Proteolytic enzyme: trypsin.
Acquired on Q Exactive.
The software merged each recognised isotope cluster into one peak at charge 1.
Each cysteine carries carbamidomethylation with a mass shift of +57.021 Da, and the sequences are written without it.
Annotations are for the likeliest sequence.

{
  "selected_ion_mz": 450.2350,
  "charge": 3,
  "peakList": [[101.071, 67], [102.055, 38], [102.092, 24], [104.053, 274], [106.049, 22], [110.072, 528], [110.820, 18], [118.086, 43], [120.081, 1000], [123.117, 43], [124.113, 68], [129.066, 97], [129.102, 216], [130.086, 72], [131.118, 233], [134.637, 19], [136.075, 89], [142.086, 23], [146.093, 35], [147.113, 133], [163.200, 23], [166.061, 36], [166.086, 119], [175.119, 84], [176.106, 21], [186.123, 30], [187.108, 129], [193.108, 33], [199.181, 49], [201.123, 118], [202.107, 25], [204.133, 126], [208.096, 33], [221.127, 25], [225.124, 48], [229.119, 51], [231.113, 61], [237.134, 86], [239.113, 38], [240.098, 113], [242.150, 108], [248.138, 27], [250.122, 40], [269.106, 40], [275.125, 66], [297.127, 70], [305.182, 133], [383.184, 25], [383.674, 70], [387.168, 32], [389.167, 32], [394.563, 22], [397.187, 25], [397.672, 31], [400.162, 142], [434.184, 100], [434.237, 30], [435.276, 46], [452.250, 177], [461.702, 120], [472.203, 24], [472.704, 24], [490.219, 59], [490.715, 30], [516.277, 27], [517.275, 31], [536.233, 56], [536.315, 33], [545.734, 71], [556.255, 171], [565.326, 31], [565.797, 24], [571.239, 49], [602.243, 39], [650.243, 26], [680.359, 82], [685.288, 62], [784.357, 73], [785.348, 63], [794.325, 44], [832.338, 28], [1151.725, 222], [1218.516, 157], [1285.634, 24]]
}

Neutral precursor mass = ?
Subtract 1.00728 from the m/z and multiply the result by 3: 1347.683 Da.

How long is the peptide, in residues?
The peptide has 12 residues.

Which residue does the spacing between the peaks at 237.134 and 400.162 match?
The difference is 163.028, which corresponds to methionine (M) with dioxidation, residue mass 163.030.

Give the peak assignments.
y1 at 147.113; y2 at 204.133; y3 at 305.182; y4 at 452.250; y5 at 565.326; y6 at 680.359; b2 at 237.134; b3 at 400.162; b4++ at 250.122; b5 at 556.255; b7 at 784.357; y1-H2O at 129.102; y1-NH3 at 130.086; y2-H2O at 186.123; y2-NH3 at 187.108; y4-H2O at 434.237; b7-H2O++ at 383.674; int ID-CO at 201.123; int ID at 229.119; imm M at 104.053; imm H at 110.072; imm F at 120.081

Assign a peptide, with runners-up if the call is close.
VHM(diox)VGIDIFTGK
Assignment confidence: fairly high

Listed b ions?
b2, b3, b4, b5 and b7.

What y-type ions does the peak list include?
y1, y2, y3, y4, y5 and y6.